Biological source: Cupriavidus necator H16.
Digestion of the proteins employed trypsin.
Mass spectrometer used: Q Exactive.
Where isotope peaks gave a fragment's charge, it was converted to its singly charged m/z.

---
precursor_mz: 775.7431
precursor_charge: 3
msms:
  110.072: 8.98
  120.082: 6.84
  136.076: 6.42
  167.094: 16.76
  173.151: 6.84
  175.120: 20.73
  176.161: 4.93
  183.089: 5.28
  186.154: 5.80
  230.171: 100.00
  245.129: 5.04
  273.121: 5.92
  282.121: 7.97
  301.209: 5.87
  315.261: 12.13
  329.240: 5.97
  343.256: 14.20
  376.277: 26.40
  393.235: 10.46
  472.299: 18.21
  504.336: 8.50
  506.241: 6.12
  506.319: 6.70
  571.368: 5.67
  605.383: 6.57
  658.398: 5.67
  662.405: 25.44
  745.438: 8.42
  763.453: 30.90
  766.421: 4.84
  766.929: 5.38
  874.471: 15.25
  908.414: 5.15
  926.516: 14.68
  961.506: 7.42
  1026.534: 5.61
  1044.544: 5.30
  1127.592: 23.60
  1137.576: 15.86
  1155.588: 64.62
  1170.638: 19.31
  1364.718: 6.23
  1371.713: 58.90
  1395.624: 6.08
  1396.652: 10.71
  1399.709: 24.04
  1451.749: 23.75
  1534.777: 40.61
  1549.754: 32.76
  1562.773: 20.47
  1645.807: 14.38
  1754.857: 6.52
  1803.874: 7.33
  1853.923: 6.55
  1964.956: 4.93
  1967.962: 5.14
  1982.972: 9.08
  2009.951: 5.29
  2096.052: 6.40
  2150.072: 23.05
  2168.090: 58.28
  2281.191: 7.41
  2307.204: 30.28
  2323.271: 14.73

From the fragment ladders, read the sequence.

The precursor m/z of 775.7431 at charge 3+ translates to a neutral mass of 2324.207 Da.

y ladder from the C-terminus, baseline water + proton = 19.018:
y1 376.277: +357.259 = K(+229.16)
y2 504.336: +128.059 = Q
y3 605.383: +101.047 = T
y4 662.405: +57.022 = G
y5 763.453: +101.048 = T
y6 926.516: +163.063 = Y
y8 1170.638: +244.122 = a gap that fits F + P, or L/I + M (order open)
y9 1364.718: +194.080 = H(+57.02)
y10 1451.749: +87.031 = S
y 1754.857: +303.108 = an unassigned stretch
y 1853.923: +99.066 = V
y 1982.972: +129.049 = E
Taking the last y ion from MH+ leaves 342.24 = L/I with the terminal +229.16

b-ion ladder, read starting at the N-terminus, from a single proton (1.007):
b1 343.256: +342.249 = L/I with the terminal +229.16
b2 472.299: +129.043 = E
b3 571.368: +99.069 = V
b4 658.398: +87.030 = S
b5 745.438: +87.040 = S
b6 874.471: +129.033 = E
b7 961.506: +87.035 = S
b8 1155.588: +194.082 = H(+57.02)
b10 1399.709: +244.121 = a gap that fits F + P, or L/I + M (order open)
b11 1562.773: +163.064 = Y

These singly charged ions give only part of the sequence: (tmt)-LEVSSESH(cam)[244.121 Da]YTGTQK(tmt). L is written for L/I.

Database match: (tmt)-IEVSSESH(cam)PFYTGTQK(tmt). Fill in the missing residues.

244.121: PF, 244.121 by calculation
Its calculated mass is 2324.205 Da, and the precursor gives 2324.207.

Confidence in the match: fairly confident, 90%
Peaks accounted for:
- y1, 376.277
- y2, 504.336
- y3, 605.383
- y4, 662.405
- y5, 763.453
- y6, 926.516
- y8, 1170.638
- y9, 1364.718
- y10, 1451.749
- y13, 1754.857
- y14, 1853.923
- y15, 1982.972
- b1, 343.256
- b2, 472.299
- b3, 571.368
- b4, 658.398
- b5, 745.438
- b6, 874.471
- b7, 961.506
- b8, 1155.588
- b10, 1399.709
- b11, 1562.773
- y15-H2O, 1964.956
- b8-H2O, 1137.576
- b12-H2O, 1645.807
- b14-H2O, 1803.874
- a1, 315.261
- a8, 1127.592
- a10, 1371.713
- a11, 1534.777
- int PF, 245.129
- int SH(cam), 282.121
- Imm-H, 110.072
- Imm-F, 120.082
- Imm-Y, 136.076
- cleaved tag, 230.171